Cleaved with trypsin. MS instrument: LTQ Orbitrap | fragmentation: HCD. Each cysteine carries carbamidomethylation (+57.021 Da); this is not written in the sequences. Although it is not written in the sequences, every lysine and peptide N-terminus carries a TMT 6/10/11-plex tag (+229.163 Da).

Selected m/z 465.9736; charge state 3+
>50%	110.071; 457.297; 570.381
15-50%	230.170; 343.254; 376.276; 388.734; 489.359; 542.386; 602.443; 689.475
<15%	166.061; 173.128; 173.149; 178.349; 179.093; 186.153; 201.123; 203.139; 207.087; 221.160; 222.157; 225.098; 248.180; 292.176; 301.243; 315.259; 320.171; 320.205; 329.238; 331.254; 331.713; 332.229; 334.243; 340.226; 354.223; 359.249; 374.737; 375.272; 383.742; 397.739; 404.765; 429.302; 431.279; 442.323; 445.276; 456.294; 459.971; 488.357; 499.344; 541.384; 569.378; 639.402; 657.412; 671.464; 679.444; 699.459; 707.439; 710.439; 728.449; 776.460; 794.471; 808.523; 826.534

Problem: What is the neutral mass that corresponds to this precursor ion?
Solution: It comes to 1394.899 Da, via (m/z − 1.00728) × 3.

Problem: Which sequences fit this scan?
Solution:
1) LNIHSIIK (firm, 99%)

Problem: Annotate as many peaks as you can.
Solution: 110.071 [imm H], 173.128 [int(SI-CO)], 201.123 [int(SI)], 207.087 [int(HS-H2O)], 225.098 [int(HS)], 230.170 [cleaved tag], 315.259 [a1], 343.254 [b1], 354.223 [b4 2+], 359.249 [y1-NH3], 376.276 [y1], 388.734 [b5-H2O 2+], 397.739 [b5 2+], 404.765 [y5-H2O 2+], 429.302 [a2], 445.276 [b6-H2O 2+], 457.297 [b2], 459.971 [parent-H2O 3+], 489.359 [y2], 542.386 [a3], 570.381 [b3], 602.443 [y3], 671.464 [y4-H2O], 679.444 [a4], 689.475 [y4], 707.439 [b4], 776.460 [b5-H2O], 794.471 [b5], 808.523 [y5-H2O], 826.534 [y5]

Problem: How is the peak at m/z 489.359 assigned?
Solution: That peak, m/z 489.359, is y2: the last 2 residues (IK), charge 1+.